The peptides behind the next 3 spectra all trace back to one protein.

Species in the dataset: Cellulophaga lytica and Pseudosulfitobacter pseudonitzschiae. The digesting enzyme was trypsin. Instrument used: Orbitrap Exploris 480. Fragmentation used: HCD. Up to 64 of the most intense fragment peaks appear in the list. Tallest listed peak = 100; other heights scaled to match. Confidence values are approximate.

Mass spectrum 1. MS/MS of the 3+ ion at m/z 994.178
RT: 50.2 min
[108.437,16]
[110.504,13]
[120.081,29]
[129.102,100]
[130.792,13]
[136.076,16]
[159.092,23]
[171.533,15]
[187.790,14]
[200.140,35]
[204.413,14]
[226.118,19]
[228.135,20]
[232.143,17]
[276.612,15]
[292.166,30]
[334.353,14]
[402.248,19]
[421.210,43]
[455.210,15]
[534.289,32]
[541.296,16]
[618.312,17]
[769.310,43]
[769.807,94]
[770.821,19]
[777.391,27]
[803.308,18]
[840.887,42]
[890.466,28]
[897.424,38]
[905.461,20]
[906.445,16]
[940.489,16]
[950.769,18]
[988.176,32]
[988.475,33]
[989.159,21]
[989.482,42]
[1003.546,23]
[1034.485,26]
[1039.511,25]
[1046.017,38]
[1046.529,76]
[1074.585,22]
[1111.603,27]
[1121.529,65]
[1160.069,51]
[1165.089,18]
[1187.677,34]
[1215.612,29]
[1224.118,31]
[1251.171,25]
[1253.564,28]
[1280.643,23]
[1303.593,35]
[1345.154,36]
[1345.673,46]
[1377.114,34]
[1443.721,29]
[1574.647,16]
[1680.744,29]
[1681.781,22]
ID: YKELQDIIAILGMEELSEEDKMAVGR
Estimated confidence: 99%
Fragment annotation:
* 1121.53 = y10
* 1160.07 = y21^2
* 421.21 = b3
* 840.89 = y15^2
* 989.48 = y18^2
* 1046.02 = y19^2
* 897.42 = y16^2
* 1345.15 = y24^2
* 1187.68 = b10
* 988.18 = precursor-H2O^3
* 534.29 = b4
* 1224.12 = y22^2
* 292.17 = b2
* 1680.74 = y15
* 1215.61 = b21-H2O^2
* 890.47 = b7
* 777.39 = b6
* 1034.49 = y9
* 1280.64 = y23^2
* 1003.55 = b8
* 1074.59 = b9
* 905.46 = y8
* 228.14 = int AVG
* 402.25 = y4
* 232.14 = y2
* 136.08 = Imm-Y

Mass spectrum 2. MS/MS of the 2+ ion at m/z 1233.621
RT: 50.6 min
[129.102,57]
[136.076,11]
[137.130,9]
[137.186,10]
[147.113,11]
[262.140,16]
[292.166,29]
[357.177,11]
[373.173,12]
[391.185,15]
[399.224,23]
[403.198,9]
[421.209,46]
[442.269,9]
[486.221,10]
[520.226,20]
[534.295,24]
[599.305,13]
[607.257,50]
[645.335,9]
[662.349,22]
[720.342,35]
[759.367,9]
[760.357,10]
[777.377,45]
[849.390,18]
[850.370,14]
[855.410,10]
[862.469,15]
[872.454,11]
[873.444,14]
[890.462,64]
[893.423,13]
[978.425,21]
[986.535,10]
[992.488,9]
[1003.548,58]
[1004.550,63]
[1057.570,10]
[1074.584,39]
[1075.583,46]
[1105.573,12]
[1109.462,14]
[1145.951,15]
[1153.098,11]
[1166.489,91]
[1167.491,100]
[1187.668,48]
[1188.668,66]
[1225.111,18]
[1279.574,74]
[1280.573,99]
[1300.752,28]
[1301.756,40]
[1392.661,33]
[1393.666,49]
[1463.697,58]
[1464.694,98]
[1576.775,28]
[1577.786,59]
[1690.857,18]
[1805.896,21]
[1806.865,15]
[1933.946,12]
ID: YKELQDIIAILGMEELSEEDK
Estimated confidence: 99%
Fragment annotation:
* 1167.49 = y10 iso1
* 1280.57 = y11 iso1
* 1464.69 = y13 iso1
* 1166.49 = y10
* 1279.57 = y11
* 1188.67 = b10 iso1
* 890.46 = b7
* 1004.55 = b8 iso1
* 1003.55 = b8
* 1463.70 = y13
* 129.10 = y1-H2O
* 607.26 = y5
* 1393.67 = y12 iso1
* 1187.67 = b10
* 1075.58 = b9 iso1
* 421.21 = b3
* 777.38 = b6
* 1301.76 = b11 iso1
* 1074.58 = b9
* 720.34 = y6
* 1392.66 = y12
* 292.17 = b2
* 1300.75 = b11
* 1576.78 = y14
* 534.30 = b4
* 662.35 = b5
* 978.43 = y8
* 520.23 = y4
* 849.39 = y7
* 1225.11 = precursor-NH3^2
* 262.14 = y2
* 391.19 = y3
* 862.47 = a7
* 1109.46 = y9
* 873.44 = b7-NH3
* 373.17 = y3-H2O
* 872.45 = b7-H2O
* 136.08 = Imm-Y
* 147.11 = y1
* 357.18 = int LQD
* 486.22 = int ELQD
* 760.36 = b6-NH3
* 403.20 = b3-H2O
* 759.37 = b6-H2O

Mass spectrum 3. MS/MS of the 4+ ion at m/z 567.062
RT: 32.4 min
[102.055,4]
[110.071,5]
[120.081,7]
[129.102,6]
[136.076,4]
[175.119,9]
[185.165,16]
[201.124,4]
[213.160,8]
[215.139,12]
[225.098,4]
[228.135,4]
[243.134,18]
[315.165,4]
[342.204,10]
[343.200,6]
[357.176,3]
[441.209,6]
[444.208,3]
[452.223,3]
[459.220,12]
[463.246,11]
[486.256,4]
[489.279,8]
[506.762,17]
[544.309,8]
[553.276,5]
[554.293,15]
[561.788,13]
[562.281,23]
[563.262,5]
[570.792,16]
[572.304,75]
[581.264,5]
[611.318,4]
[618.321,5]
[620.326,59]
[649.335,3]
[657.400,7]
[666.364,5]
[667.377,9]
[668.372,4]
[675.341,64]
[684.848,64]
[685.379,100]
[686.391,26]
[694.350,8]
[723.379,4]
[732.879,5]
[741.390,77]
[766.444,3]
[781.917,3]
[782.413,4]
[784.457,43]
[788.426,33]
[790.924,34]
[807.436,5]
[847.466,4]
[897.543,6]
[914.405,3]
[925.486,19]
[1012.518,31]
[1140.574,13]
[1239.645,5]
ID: KADGSILVLEVQSHIGENTVR
Estimated confidence: 99%
Fragment annotation:
* 741.39 = y13^2
* 572.30 = b6
* 684.85 = y12^2
* 675.34 = y6
* 620.33 = y11^2
* 784.46 = b8
* 790.92 = y14^2
* 788.43 = y7
* 1012.52 = y9
* 562.28 = y10-NH3^2
* 925.49 = y8
* 243.13 = int LE
* 506.76 = y9^2
* 185.17 = int LV-CO
* 570.79 = y10^2
* 554.29 = b6-H2O
* 1140.57 = y10
* 561.79 = y10-H2O^2
* 215.14 = int LE-CO
* 459.22 = b5
* 463.25 = y8^2
* 342.20 = int VLE
* 175.12 = y1
* 667.38 = b7-H2O
* 213.16 = int LV
* 544.31 = a6
* 489.28 = y4
* 441.21 = b5-H2O
* 343.20 = b7^2
* 897.54 = b9
* 732.88 = y13-NH3^2
* 1239.65 = y11
* 618.32 = y5
* 110.07 = Imm-H
* 315.17 = b3
* 782.41 = y14-NH3^2
* 611.32 = y11-H2O^2
* 201.12 = int SI
* 102.06 = Imm-E
* 228.14 = int VQ
* 847.47 = y15^2
* 225.10 = int SH
* 452.22 = int VQSH
* 766.44 = b8-H2O
* 357.18 = int EVQ
* 444.21 = int EVQS
* 781.92 = y14-H2O^2

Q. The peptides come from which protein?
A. ATP synthase subunit beta (atpD, F0RER9, Cellulophaga lytica).

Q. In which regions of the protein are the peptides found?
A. KADGSILVLEVQSHIGENTVR (37-57), YKELQDIIAILGMEELSEEDK (406-426), YKELQDIIAILGMEELSEEDKMAVGR (406-431).

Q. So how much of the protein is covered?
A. The covered part amounts to 47 of 502 residues (9%).